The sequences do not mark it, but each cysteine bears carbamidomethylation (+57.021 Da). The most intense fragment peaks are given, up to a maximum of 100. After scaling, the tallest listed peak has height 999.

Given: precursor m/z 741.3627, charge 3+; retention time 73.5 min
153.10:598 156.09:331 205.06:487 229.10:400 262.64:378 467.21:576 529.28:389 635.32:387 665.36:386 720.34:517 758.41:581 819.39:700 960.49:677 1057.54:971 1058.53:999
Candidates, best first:
1) ANSGHPGVVM(+15.99)GAAPMAYSLFTK, probability 0.60
Neutral mass: 2221.066 Da
Marked peaks: 1058.53 y9+ 13C, 1057.54 y9+, 960.49 y8+, 758.41 y6+, 720.34 b8+, 529.28 y9++

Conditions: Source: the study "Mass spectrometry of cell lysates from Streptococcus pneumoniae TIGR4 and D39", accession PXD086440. The study covers Streptococcus pneumoniae TIGR4 and Streptococcus pneumoniae D39. Sample conditions: strain: TIGR4; genotype: wild type; material: cell lysate; extract: size-exclusion fractions 4-5, >10 kDa, SDS-PAGE band. Proteins were digested with trypsin. Mass spectrometer: Q Exactive HF.